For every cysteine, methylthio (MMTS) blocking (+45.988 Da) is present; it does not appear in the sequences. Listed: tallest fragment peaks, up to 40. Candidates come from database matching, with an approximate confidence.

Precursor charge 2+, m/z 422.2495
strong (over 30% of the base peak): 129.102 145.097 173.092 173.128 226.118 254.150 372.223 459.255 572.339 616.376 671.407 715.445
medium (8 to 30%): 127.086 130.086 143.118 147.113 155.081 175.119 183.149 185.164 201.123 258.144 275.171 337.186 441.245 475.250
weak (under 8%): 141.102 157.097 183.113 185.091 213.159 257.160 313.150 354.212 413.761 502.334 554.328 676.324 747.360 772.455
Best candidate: ATVISPQK
Assignment confidence: 0.99
Runners-up: none found
PTMs: none
Mass error: -2.0 ppm
Backbone bonds with an ion: 7 of 7
Peak identities: 147.113 y1; 275.171 y2; 372.223 y3; 459.255 y4; 572.339 y5; 671.407 y6; 772.455 y7; 173.092 b2; 129.102 y1-H2O; 130.086 y1-NH3; 257.160 y2-H2O; 258.144 y2-NH3; 354.212 y3-H2O; 441.245 y4-H2O; 554.328 y5-H2O; 155.081 b2-H2O; 254.150 b3-H2O; 145.097 a2; 157.097 internal SP-CO; 173.128 internal TV-CO; 183.113 internal TV-H2O; 185.091 internal SP; 185.164 internal VI-CO; 201.123 internal TV; 213.159 internal VI; 226.118 internal PQ; 313.150 internal SPQ

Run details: Sampled organism(s): Marchantia polymorpha. Protease for the digest: trypsin. Run on Orbitrap Exploris 480, fragmented with HCD.